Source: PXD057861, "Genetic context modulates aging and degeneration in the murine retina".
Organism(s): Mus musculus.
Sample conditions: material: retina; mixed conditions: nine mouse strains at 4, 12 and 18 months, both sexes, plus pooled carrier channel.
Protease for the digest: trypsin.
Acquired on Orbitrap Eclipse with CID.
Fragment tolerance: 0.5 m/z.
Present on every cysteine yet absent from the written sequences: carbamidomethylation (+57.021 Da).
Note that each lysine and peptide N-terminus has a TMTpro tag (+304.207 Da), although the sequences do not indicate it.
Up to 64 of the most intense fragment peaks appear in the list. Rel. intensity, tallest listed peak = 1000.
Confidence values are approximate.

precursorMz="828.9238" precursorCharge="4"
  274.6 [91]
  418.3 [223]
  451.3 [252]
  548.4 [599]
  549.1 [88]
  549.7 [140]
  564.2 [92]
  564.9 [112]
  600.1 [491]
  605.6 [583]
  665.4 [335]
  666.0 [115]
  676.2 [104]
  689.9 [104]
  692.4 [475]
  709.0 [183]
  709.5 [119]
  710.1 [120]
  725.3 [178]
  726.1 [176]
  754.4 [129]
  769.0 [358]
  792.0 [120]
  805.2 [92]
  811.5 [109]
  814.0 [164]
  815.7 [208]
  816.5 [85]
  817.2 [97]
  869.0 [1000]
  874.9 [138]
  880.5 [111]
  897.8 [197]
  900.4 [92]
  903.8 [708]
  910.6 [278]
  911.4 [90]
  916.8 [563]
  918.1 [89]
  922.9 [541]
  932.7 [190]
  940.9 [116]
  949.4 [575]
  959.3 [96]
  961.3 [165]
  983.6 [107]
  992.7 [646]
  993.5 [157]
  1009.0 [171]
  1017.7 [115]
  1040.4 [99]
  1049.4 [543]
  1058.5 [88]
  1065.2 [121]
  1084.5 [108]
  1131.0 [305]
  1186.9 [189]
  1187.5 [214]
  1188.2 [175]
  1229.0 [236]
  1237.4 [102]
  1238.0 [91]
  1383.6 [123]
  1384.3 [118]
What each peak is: [(451.3, "y1 +K"), (548.4, "y2 +P"), (692.4, "y4 +SG"), (689.9, "y10^2"), (769.0, "y12^2 +SA"), (869.0, "y14^2 +SL"), (949.4, "y15^2 +C"), (992.7, "y16^2 +S"), (1049.4, "y17^2 +L"), (1084.5, "y18^2 +A"), (418.3, "b1 +L"), (815.7, "b5"), (1058.5, "b7 +DQ"), (665.4, "b10^2 +SAL"), (932.7, "b15^2"), (1065.2, "b18^2 +AD[+21.9819]G"), (1131.0, "b19^2 +M"), (983.6, "y16-18^2"), (816.5, "b5 isotope")]
Peptide: LPSNVDQSALSCSLSADGMLTFSGPK with a sodium ion in place of a proton (+21.982 Da) (unlocalised) (0.90)